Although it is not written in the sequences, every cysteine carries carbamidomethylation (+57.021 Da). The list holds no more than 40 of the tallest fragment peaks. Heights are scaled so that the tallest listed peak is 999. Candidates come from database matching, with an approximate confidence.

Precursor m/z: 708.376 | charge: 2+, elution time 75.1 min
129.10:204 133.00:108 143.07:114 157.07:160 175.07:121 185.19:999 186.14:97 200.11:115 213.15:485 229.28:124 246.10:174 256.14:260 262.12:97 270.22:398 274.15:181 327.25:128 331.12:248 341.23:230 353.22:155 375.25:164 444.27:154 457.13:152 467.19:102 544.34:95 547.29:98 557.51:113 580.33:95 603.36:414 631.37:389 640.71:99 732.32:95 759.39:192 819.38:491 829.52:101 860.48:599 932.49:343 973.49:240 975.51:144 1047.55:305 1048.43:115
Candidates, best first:
- IVGVDLSEPMLDK [99%]
Formula: C62H106N14O21S
Matched intensity: 49%
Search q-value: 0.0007
Measured neutral mass: 1414.737 Da
Residues whose order the peaks leave open: I1-V2, P9-M10, D12-K13
Marked peaks:
129.10 204 y1-H2O
133.00 108 unassigned
143.07 114 unassigned
157.07 160 unassigned
175.07 121 unassigned
185.19 999 a2
186.14 97 unassigned
200.11 115 unassigned
213.15 485 b2
229.28 124 unassigned
246.10 174 unassigned
256.14 260 unassigned
262.12 97 y2
270.22 398 b3
274.15 181 unassigned
327.25 128 unassigned
331.12 248 unassigned
341.23 230 a4
353.22 155 unassigned
375.25 164 y3
444.27 154 unassigned
457.13 152 unassigned
467.19 102 unassigned
544.34 95 unassigned
547.29 98 unassigned
557.51 113 unassigned
580.33 95 unassigned
603.36 414 y5
631.37 389 unassigned
640.71 99 unassigned
732.32 95 y6
759.39 192 unassigned
819.38 491 y7
829.52 101 unassigned
860.48 599 unassigned
932.49 343 y8
973.49 240 unassigned
975.51 144 unassigned
1047.55 305 y9
1048.43 115 y9 13C

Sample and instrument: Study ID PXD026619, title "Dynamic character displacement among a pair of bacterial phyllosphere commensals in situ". Species listed for the study: Rhizobium sp. Leaf68 and Sphingomonas sp. Leaf257. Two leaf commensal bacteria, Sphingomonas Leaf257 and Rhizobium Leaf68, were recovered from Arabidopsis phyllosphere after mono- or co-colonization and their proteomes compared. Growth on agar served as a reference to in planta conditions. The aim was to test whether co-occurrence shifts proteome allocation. Protease for the digest: trypsin. Setup: Orbitrap Fusion, HCD. Fragments were measured at unit resolution, so match them within 0.5 m/z.